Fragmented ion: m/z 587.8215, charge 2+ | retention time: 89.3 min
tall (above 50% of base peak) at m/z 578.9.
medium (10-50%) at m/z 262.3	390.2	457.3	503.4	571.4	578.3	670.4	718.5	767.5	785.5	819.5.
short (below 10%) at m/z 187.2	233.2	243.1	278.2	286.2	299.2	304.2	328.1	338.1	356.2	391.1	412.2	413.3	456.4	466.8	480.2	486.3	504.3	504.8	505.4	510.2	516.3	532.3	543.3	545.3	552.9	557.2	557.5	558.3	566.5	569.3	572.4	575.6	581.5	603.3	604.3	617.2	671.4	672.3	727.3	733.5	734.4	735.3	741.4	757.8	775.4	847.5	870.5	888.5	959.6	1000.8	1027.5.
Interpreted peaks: 578.9: prec-18^2; 571.4: b5; 390.2: y3; 819.5: y7; 767.5: b7-18; 785.5: b7; 718.5: y6; 503.4: y4; 457.3: b4; 262.3: y2; 672.3: b6; 604.3: y5; 486.3: y4-17; 572.4: b5 13C; 356.2: b3; 243.1: b2; 504.3: y4 13C; 391.1: y3 13C
Assignment: (fo)-ITLTNTLQSR (0.90)
Modifications: formylation on the N-terminus; Molecular formula: C49H87N15O18; Mass error: -5.9 ppm; Intensity explained: 58%; Protein: V-type proton ATPase subunit E (AB1Y20_000141, A0AB34K799); Protein positions: 193-202; Order not fixed by the main ion series: I1-T2, S9-R10

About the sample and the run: The sample was taken from Prymnesium parvum. Recorded for this sample: strain: 12B1; material: lyophilized cell pellet; extract: tryptic peptides (urea/SDS lysate). The proteins were cleaved with trypsin. Acquisition: CID on Orbitrap Fusion. MS2 resolution: low (0.5 m/z tolerance).